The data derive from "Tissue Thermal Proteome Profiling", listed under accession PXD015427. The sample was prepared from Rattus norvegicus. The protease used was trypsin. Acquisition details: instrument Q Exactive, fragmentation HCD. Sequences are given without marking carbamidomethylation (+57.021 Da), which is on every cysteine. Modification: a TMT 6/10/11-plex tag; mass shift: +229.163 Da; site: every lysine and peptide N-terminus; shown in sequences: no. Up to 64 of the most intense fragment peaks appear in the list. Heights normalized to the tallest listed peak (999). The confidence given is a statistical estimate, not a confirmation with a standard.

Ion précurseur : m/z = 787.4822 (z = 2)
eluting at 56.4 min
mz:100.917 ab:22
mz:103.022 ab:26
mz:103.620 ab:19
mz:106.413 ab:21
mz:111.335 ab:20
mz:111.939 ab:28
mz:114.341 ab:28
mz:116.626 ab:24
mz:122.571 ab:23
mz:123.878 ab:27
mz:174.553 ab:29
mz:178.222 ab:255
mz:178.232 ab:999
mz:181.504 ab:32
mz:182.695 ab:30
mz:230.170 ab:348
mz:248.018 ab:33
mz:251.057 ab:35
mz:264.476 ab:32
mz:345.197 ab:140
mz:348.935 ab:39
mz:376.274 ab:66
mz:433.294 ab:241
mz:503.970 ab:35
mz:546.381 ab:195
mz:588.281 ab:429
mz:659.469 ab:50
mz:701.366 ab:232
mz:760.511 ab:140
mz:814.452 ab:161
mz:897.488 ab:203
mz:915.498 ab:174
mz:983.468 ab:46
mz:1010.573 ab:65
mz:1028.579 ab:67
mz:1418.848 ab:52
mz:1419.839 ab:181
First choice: DQDLITIIGK 99%
Mods: only the fixed ones; Calculated mass: 1572.9493 Da; Precursor mass error: +0.4 ppm; Matched intensity: 55%; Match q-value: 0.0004; Source protein: Vigilin (Hdlbp, Q9Z1A6); Neutral mass: 1572.950 Da; Stretches of unproven order: Q2-D3
Peak assignments: [(588.281, "b3"), (230.170, "cleaved tag"), (433.294, "y2"), (701.366, "b4"), (897.488, "b6-H2O"), (546.381, "y3"), (915.498, "b6"), (814.452, "b5"), (345.197, "b1"), (760.511, "y5"), (1028.579, "b7"), (376.274, "y1"), (1010.573, "b7-H2O"), (659.469, "y4")]